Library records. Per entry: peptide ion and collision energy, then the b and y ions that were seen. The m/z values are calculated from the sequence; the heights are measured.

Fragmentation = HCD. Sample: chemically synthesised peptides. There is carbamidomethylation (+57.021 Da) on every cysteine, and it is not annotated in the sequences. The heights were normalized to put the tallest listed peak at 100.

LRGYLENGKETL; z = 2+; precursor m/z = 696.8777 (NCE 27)
132.1019[4%] "y1"
233.1496[14%] "y2"
270.1924[4%] "b2"
362.1922[5%] "y3"
490.2871[8%] "y4"
516.2853[8%] "b9^2"
547.3086[5%] "y5"
580.8066[100%] "b10^2"
603.3613[18%] "b5"
631.3304[73%] "b11^2"
640.3357[19%] "y11^2"
661.3515[10%] "y6"
732.4039[26%] "b6"
790.3941[3%] "y7"
846.4468[20%] "b7"
903.4782[27%] "y8"
1031.5632[30%] "b9"
1123.5630[4%] "y10"
1160.6058[12%] "b10"

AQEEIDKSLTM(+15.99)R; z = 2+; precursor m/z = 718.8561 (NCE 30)
175.1190[15%] "y1"
200.1030[100%] "b2"
322.1544[3%] "y2"
329.1456[45%] "b3"
423.2020[15%] "y3"
458.1881[53%] "b4"
490.2657[10%] "y8^2"
536.2861[13%] "y4"
554.7870[29%] "y9^2"
571.2722[18%] "b5"
619.3083[66%] "y10^2"
623.3181[56%] "y5"
683.3376[19%] "y11^2"
751.4131[56%] "y6"
814.3941[2%] "b7"
866.4400[74%] "y7"
901.4261[11%] "b8"
979.5241[44%] "y8"
1014.5102[5%] "b9"
1108.5667[26%] "y9"
1115.5579[2%] "b10"
1237.6093[50%] "y10"

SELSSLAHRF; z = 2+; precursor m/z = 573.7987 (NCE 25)
166.0863[15%] "y1"
217.0819[78%] "b2"
322.1874[16%] "y2"
330.1660[28%] "b3"
365.7034[5%] "y6^2"
409.2194[23%] "y7^2"
417.1980[11%] "b4"
459.2463[31%] "y3"
465.7614[80%] "y8^2"
491.2592[30%] "b9^2"
504.2300[4%] "b5"
530.2834[65%] "y4"
617.3141[4%] "b6"
643.3674[27%] "y5"
688.3512[3%] "b7"
730.3995[53%] "y6"
817.4315[100%] "y7"
825.4101[6%] "b8"
930.5156[47%] "y8"

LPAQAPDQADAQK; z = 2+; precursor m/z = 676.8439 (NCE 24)
147.1128[9%] "y1"
211.1441[16%] "b2"
275.1714[5%] "y2"
282.1812[11%] "b3"
346.2085[16%] "y3"
410.2398[22%] "b4"
436.7090[3%] "y8^2"
461.2354[4%] "y4"
472.2276[3%] "y9^2"
481.2769[40%] "b5"
532.2725[3%] "y5"
536.2569[4%] "y10^2"
571.7755[8%] "y11^2"
620.3018[100%] "y12^2"
660.3311[10%] "y6"
693.3566[6%] "b7"
775.3581[2%] "y7"
821.4152[2%] "b8"
872.4108[63%] "y8"
892.4523[2%] "b9"
943.4479[27%] "y9"
1007.4792[8%] "b10"
1071.5065[6%] "y10"
1078.5164[3%] "b11"
1142.5437[14%] "y11"
1206.5750[4%] "b12"
1239.5964[1%] "y12"

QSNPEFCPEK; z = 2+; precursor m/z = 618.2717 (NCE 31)
147.1128[12%] "y1"
216.0979[23%] "b2"
276.1554[4%] "y2"
330.1408[10%] "b3"
373.2082[59%] "y3"
453.7049[56%] "y7^2"
510.7264[2%] "y8^2"
533.2388[33%] "y4"
680.3073[40%] "y5"
809.3498[21%] "y6"
906.4026[100%] "y7"
1020.4455[25%] "y8"
1107.4775[10%] "y9"

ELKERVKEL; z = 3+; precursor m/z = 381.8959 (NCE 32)
132.1019[53%] "y1"
243.1339[33%] "b2"
322.7081[2%] "y5^2"
378.2242[12%] "b6^2"
387.2294[17%] "y6^2"
389.2395[3%] "y3"
442.2716[34%] "b7^2"
451.2769[44%] "y7^2"
506.7929[100%] "b8^2"
644.4090[6%] "y5"
755.4410[19%] "b6"
773.4516[26%] "y6"
883.5359[6%] "b7"
901.5466[5%] "y7"

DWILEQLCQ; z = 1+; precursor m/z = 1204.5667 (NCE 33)
147.0764[8%] "y1"
302.1135[100%] "b2"
307.1071[47%] "y2"
415.1976[79%] "b3"
420.1911[8%] "y3"
528.2817[18%] "b4"
548.2497[4%] "y4"
657.3243[11%] "b5"
785.3828[6%] "b6"
898.4669[4%] "b7"

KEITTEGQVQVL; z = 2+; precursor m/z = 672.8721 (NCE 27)
132.1019[14%] "y1"
231.1703[57%] "y2"
258.1448[3%] "b2"
359.2289[14%] "y3"
371.2289[20%] "b3"
380.1978[2%] "b7^2"
444.2271[23%] "b8^2"
458.2973[3%] "y4"
472.2766[14%] "b4"
493.7613[43%] "b9^2"
557.7906[57%] "b10^2"
573.3243[9%] "b5"
607.3248[38%] "b11^2"
702.3668[24%] "b6"
759.3883[6%] "b7"
772.4199[1%] "y7"
873.4677[4%] "y8"
887.4469[83%] "b8"
974.5153[3%] "y9"
986.5153[71%] "b9"
1114.5739[100%] "b10"
1213.6423[8%] "b11"

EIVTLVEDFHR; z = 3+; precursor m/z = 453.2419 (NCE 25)
175.1190[4%] "y1"
230.1268[5%] "y3^2"
243.1339[8%] "b2"
287.6403[2%] "y4^2"
312.1779[4%] "y2"
352.1616[7%] "y5^2"
401.6957[46%] "y6^2"
458.2378[55%] "y7^2"
459.2463[7%] "y3"
508.7616[100%] "y8^2"
558.2958[49%] "y9^2"
574.2732[16%] "y4"
703.3158[45%] "y5"
802.3842[43%] "y6"
915.4683[11%] "y7"
1016.5160[3%] "y8"

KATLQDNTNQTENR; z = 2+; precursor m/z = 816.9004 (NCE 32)
175.1190[16%] "y1"
200.1394[24%] "b2"
289.1619[43%] "y2"
301.1870[19%] "b3"
414.2711[18%] "b4"
418.2045[17%] "y3"
519.2521[30%] "y4"
542.3297[12%] "b5"
610.2686[6%] "y10^2"
647.3107[15%] "y5"
657.3566[30%] "b6"
752.8530[5%] "y13^2"
761.3536[30%] "y6"
771.3995[6%] "b7"
862.4013[28%] "y7"
872.4472[4%] "b8"
976.4443[76%] "y8"
986.4902[3%] "b9"
1091.4712[92%] "y9"
1114.5487[4%] "b10"
1219.5298[100%] "y10"
1332.6139[47%] "y11"
1344.6390[7%] "b12"
1433.6615[42%] "y12"
1504.6986[33%] "y13"